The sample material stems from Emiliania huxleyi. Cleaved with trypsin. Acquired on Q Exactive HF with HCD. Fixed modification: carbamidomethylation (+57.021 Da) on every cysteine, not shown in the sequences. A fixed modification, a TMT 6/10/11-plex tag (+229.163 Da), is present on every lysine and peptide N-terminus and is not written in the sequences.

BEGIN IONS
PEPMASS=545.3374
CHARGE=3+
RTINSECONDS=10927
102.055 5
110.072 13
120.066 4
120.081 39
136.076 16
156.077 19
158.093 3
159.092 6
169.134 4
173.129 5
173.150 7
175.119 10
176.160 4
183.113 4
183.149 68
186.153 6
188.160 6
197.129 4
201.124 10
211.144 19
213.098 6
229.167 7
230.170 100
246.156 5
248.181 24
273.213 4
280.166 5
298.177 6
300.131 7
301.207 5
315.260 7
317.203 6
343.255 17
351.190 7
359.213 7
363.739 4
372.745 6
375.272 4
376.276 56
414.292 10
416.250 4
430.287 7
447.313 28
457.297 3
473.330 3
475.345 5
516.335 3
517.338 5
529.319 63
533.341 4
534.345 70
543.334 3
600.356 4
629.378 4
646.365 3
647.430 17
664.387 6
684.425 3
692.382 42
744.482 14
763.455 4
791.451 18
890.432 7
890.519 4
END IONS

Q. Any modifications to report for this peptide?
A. None to report.

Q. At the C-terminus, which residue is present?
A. Lysine, symbol K.

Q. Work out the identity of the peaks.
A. 376.28 is y(1) +K, 447.31 is y(2) +A, 534.35 is y(3) +S, 647.43 is y(4) +L, 744.48 is y(5) +P, 372.75 is y(5)++, 343.26 is b(1) +L, 414.29 is b(2) +A, 529.32 is b(3) +D, 692.38 is b(4) +Y, 791.45 is b(5) +V, 890.52 is b(6) +V, 430.29 is y(2)-NH3, 516.34 is y(3)-H2O, 363.74 is y(5)-H2O++, 315.26 is a(1), 664.39 is a(4), 763.46 is a(5), 169.13 is int VP-CO, 173.13 is int LS-CO, 183.11 is int LS-H2O, 183.15 is int PL-CO, 197.13 is int VP, 201.12 is int LS, 211.14 is int PL, 280.17 is int PLS-H2O, 298.18 is int PLS, 136.08 is Y immonium, 230.17 is tag ion

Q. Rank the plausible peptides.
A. LADYVVPLSAK 0.99